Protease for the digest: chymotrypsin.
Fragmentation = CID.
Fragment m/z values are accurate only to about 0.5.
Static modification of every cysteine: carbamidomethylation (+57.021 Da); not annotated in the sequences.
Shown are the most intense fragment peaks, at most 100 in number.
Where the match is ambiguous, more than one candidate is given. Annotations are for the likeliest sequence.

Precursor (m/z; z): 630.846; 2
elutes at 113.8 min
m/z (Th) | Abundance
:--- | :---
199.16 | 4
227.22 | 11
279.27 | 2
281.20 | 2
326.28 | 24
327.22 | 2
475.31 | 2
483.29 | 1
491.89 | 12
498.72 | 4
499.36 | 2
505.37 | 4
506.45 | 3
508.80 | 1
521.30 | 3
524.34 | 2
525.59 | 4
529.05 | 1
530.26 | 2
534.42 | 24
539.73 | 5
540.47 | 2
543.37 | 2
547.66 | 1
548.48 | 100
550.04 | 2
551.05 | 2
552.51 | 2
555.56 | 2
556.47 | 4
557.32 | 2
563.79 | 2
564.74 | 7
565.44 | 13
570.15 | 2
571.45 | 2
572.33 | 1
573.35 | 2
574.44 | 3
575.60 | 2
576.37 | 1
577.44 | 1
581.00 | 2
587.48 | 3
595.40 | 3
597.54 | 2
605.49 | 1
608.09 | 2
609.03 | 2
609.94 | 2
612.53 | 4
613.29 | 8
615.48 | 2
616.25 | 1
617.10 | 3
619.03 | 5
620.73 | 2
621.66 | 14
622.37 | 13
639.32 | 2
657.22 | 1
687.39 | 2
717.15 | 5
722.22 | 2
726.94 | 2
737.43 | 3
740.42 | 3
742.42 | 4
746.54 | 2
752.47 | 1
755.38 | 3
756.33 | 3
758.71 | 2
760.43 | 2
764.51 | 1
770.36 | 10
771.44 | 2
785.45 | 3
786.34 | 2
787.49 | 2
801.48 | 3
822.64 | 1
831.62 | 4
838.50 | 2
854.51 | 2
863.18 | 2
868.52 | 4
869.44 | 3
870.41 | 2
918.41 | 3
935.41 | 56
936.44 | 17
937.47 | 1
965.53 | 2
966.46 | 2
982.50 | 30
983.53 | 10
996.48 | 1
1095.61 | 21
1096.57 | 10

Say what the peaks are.
y2 +IF (279.27), y4 +QN (521.30), y5 +T (622.37), y6 +D (737.43), y7 +T (838.50), y8 +P (935.41), b2 +II (227.22), b3 +V (326.28), b5 +PT (524.34), b6 +D (639.32), b7 +T (740.42), b8 +Q (868.52), b9 +N (982.50), b10 +I (1095.61), y8-NH3 (918.41), b9-NH3 (965.53), a2 (199.16), precursor-H2O^2+ (621.66), y8 isotope (936.44), b9 isotope (983.53), b10 isotope (1096.57)

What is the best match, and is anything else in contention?
IIVPTDTQNIF
Confidence: near certain

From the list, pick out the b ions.
b2, b3, b5, b6, b7, b8, b9 and b10.